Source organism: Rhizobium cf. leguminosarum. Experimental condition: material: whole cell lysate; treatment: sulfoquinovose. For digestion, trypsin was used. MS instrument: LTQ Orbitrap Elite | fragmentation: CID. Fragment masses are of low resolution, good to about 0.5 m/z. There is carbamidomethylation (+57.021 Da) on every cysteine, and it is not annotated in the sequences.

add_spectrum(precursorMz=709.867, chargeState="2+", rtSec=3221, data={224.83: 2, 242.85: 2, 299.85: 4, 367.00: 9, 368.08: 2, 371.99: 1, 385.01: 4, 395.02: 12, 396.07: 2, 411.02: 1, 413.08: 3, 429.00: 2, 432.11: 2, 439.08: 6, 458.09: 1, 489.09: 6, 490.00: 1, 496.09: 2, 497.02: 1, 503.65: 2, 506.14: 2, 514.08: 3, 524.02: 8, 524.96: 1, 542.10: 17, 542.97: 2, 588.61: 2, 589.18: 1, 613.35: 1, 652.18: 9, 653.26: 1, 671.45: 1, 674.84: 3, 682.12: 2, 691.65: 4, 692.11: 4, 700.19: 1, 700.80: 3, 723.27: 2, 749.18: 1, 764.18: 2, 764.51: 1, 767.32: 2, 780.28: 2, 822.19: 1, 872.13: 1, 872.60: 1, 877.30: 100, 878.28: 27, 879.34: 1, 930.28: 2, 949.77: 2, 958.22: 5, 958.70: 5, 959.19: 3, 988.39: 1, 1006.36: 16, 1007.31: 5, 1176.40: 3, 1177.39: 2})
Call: ELGLEPGAYGGTVR
Est. probability: 99%
Mods: none
Molecular formula: C62H99N17O21
Calculated monoisotopic mass: 1417.7201 Da
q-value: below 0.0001
Protein match: ABC transporter substrate-binding protein (HLI17_00505, A0A7Y2QZY7)
Location: 59-72
Fragment ions:
  242.85 b2
  385.01 a4
  395.02 b4-18
  396.07 b4-18 isotope
  413.08 b4
  432.11 y4
  439.08 y9(2+)
  489.09 y5
  490.00 y5 isotope
  514.08 a5
  524.02 b5-18
  524.96 b5-18 isotope
  542.10 b5
  542.97 b5 isotope
  588.61 y12(2+)
  652.18 y6
  653.26 y6 isotope
  700.80 p-18(2+)
  767.32 b8
  877.30 y9
  878.28 y9 isotope
  930.28 b9
  1006.36 y10
  1007.31 y10 isotope
  1176.40 y12
  1177.39 y12 isotope